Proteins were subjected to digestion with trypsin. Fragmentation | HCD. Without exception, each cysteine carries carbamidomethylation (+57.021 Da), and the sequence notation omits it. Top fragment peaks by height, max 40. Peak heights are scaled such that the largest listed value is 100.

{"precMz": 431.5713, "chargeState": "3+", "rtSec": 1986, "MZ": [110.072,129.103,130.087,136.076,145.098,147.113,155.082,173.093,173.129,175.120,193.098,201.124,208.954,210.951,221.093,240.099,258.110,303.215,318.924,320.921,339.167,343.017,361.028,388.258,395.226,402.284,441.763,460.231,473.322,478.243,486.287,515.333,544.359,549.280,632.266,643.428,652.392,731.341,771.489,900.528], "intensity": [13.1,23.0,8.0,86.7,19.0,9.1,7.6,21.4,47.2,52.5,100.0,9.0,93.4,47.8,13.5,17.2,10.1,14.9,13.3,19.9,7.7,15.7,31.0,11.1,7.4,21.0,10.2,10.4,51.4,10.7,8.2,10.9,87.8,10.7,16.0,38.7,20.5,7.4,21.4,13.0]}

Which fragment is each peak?
175.120 (y1), 303.215 (y2), 402.284 (y3), 473.322 (y4), 544.359 (y5), 643.428 (y6), 771.489 (y7), 900.528 (y8), 486.287 (y9(2+)), 221.093 (b2), 441.763 (y8-H2O(2+)), 632.266 (b6-H2O), 731.341 (b7-H2O), 193.098 (a2), 145.098 (int(TA-CO)), 155.082 (int(TA-H2O)), 173.093 (int(TA)), 240.099 (int(EQ-H2O)), 258.110 (int(EQ)), 136.076 (immonium Y)

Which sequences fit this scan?
- GYTAEQVAAVKR - 99%

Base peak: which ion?
The m/z 193.098 peak is a2, meaning the first 2 residues (GY), charge 1+, minus CO.

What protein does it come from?
DnaJ homolog subfamily B member 12 (DNAJB12, Q9NXW2), residues 93 to 104.